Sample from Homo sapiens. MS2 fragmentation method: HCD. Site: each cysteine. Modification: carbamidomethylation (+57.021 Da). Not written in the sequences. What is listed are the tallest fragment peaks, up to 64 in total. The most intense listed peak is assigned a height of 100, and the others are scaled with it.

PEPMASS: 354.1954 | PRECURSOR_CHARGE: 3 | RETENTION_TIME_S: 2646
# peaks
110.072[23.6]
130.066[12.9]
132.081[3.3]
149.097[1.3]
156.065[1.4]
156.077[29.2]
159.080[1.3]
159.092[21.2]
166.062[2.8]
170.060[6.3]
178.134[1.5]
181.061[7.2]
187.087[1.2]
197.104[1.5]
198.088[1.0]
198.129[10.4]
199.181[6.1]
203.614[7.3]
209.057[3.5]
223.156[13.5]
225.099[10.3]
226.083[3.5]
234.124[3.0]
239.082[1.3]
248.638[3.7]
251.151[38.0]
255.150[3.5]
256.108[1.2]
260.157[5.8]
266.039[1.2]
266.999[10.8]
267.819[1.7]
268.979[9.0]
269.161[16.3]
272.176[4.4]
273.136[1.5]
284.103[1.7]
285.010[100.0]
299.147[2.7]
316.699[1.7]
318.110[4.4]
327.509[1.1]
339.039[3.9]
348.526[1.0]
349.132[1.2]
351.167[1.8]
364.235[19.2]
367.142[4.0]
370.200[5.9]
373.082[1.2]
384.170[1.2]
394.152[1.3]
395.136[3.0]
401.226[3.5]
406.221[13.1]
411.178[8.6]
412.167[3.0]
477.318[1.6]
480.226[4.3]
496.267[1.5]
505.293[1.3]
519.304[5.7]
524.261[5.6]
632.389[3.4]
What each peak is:
110.07,immonium H
156.08,y1
159.09,immonium W
203.61,y3++
225.10,b2-H2O
226.08,b2-NH3
251.15,y2-H2O
260.16,y4++
269.16,y2
316.70,y5++
364.24,int LIH
406.22,y3
411.18,b3-H2O
412.17,b3-NH3
477.32,int LIHL
519.30,y4
524.26,b4-H2O
632.39,y5
Leading candidate: QNWLIHLH, 0.99
PTMs: none
Theoretical neutral mass: 1059.5614 Da
Error: +2.8 ppm
Explained intensity: 45%
Bond coverage: 5 of 7
Protein: BBSome complex member BBS4 (BBS4, Q96RK4)
Residues: 35-42
Measured neutral mass: 1059.564 Da